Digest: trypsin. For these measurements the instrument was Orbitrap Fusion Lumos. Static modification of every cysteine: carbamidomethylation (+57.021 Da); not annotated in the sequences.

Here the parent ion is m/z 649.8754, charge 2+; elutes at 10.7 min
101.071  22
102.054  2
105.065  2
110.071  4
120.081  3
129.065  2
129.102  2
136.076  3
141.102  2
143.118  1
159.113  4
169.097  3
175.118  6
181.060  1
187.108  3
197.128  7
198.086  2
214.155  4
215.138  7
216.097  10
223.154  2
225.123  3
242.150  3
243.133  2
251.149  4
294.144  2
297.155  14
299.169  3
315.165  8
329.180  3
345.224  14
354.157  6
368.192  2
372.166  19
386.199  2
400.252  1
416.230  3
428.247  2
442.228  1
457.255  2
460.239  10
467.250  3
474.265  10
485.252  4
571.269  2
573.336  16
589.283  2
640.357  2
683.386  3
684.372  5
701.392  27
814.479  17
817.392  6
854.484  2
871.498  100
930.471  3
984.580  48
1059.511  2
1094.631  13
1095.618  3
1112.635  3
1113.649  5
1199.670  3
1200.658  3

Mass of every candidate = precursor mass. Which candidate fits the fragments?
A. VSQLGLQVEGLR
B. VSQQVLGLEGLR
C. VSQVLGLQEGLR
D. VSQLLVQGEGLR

A: VSQLGLQVEGLR.

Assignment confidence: 99%
What each peak is:
101.07 Q immonium
102.05 E immonium
159.11 a2
169.10 b2-18
175.12 y1
187.11 b2
198.09 internal-SQ-18
214.16 internal-QL-28
216.10 internal-SQ
242.15 internal-QL
297.16 b3-18
299.17 internal-QLG
315.17 b3
329.18 internal-SQL
345.22 y3
386.20 internal-SQLG
400.25 a4
428.25 b4
474.27 y4
573.34 y5
683.39 y6-18
684.37 y6-17
701.39 y6
814.48 y7
871.50 y8
984.58 y9
1094.63 y10-18
1095.62 y10-17
1112.64 y10
1199.67 y11